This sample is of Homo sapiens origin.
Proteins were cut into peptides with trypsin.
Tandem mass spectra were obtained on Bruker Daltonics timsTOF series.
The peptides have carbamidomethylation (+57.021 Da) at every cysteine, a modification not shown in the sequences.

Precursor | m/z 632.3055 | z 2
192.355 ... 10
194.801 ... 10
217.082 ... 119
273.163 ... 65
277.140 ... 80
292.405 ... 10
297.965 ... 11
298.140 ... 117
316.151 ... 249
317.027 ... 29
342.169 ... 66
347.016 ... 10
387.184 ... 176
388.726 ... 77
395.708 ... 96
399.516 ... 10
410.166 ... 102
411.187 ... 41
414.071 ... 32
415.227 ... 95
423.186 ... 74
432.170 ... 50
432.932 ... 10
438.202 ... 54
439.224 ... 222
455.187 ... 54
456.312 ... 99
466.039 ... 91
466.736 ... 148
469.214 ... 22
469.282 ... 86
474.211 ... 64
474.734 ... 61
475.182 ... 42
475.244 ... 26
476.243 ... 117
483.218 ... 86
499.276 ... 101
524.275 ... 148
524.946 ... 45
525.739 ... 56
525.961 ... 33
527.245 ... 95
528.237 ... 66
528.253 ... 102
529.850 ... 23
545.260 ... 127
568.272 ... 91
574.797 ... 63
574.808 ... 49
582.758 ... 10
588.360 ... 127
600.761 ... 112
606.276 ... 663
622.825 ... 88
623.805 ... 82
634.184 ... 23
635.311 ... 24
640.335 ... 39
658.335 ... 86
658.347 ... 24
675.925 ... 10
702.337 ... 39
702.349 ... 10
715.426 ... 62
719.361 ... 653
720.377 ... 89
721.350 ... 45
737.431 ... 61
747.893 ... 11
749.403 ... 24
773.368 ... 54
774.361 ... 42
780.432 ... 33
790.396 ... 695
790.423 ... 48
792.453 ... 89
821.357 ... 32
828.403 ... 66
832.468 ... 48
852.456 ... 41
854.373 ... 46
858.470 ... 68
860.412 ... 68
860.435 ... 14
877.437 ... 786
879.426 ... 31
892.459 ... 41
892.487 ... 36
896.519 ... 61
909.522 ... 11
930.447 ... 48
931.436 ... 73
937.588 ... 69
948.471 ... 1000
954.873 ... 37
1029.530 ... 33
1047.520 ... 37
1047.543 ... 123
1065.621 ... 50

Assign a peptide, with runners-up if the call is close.
DTVASALMYHR
How sure: 0.99

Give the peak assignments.
mz,ion
217.082,b2
298.140,b3-H2O
316.151,b3
387.184,b4
395.708,y6++
432.170,internal-MYH
439.224,y7++
474.211,b5
474.734,y8++
475.244,y3
524.275,y9++
527.245,b6-H2O
545.260,b6
574.797,y10++
606.276,y4
623.805,p-NH3++
640.335,b7-H2O
658.335,b7
702.337,y5-NH3
719.361,y5
773.368,y6-NH3
790.396,y6
860.412,y7-NH3
877.437,y7
930.447,y8-H2O
931.436,y8-NH3
948.471,y8
1029.530,y9-H2O
1047.543,y9

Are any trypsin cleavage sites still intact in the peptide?
Missed sites: 0.